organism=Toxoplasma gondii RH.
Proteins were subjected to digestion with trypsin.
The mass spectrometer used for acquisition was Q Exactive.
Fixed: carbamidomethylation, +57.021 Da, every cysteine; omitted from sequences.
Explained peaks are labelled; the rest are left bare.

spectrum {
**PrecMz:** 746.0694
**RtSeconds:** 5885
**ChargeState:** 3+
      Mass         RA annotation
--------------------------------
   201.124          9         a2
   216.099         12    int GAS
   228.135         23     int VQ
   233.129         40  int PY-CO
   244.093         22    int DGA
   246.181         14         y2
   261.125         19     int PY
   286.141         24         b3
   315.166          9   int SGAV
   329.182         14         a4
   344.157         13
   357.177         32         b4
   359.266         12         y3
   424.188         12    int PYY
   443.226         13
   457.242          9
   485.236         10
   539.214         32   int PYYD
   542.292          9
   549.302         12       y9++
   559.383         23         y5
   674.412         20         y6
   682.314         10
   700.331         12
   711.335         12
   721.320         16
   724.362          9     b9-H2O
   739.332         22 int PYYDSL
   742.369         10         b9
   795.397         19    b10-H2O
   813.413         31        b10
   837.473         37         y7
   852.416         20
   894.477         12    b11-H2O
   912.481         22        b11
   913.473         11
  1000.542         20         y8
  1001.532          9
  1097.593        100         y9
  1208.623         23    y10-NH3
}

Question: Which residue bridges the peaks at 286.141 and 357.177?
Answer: The gap is 71.036, which matches alanine (A), residue mass 71.037.

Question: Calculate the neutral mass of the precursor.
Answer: 2235.186 Da, calculated as (m/z − 1.00728) × 3.

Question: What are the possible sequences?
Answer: LDGAIGASGAVVQPYYDSLLVK (confident)

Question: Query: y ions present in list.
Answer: y2, y3, y5, y6, y7, y8 and y9.

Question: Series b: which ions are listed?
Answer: b3, b4, b9, b10 and b11.

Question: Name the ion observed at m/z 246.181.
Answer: At m/z 246.181: y2, corresponding to the last 2 residues (VK), charge 1+.